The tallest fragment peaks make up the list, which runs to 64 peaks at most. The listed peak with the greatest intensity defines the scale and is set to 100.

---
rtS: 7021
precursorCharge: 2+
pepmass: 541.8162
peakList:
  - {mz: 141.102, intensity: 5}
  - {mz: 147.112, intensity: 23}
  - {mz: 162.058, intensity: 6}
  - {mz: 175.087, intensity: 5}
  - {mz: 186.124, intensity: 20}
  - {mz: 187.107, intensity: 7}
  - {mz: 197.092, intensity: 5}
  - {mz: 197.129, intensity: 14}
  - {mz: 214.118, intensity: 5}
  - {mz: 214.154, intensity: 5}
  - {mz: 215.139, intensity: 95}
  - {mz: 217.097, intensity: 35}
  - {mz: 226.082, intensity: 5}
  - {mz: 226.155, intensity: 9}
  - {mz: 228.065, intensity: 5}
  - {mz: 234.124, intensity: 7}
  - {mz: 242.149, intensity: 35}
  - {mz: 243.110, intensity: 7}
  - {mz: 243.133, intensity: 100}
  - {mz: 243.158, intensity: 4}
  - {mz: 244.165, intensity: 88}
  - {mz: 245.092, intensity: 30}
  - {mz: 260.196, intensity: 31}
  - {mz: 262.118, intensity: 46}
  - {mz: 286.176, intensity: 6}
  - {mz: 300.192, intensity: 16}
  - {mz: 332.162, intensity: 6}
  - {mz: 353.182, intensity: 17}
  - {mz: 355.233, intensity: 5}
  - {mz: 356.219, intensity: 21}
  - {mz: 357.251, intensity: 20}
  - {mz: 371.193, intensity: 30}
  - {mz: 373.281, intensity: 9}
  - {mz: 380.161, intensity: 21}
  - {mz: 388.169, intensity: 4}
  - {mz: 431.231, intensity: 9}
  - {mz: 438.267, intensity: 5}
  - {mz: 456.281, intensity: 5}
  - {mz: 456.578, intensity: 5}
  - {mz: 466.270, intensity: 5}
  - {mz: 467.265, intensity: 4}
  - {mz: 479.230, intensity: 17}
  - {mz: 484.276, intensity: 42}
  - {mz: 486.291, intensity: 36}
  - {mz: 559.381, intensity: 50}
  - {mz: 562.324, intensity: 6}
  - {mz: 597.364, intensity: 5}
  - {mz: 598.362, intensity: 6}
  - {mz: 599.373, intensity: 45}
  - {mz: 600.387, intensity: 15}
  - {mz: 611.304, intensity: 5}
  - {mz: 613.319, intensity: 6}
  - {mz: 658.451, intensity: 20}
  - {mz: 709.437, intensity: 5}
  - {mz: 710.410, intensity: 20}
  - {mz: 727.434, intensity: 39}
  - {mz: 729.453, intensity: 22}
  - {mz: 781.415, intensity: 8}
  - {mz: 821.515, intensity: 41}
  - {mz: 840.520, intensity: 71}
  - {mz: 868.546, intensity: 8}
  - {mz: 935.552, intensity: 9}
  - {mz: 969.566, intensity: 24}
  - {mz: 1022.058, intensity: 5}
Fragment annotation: 147.112 y1, 234.124 a2, 245.092 b2-NH3, 260.196 y2, 262.118 b2, 286.176 internal VSV, 300.192 internal SVI, 373.281 y3, 559.381 y5, 658.451 y6, 821.515 y7, 935.552 y8
Possible peptides:
  FNYVSVILK | 0.99
PTMs: none; Chemical formula: C53H83N11O13; Calculated monoisotopic mass: 1081.6172 Da; Source protein: Uncharacterized protein (B9G79_00340, A0A1Z3N3T6); Residues: 194-202; Observed mass: 1081.618 Da

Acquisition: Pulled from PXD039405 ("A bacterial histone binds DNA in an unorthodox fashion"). Sample conditions: organism: Bdellovibrio bacteriovorus; material: cells; extract: whole cell extract; method: Q Exactive, HCD, 120 min gradient. Proteins were subjected to digestion with trypsin. Spectra were acquired by HCD fragmentation.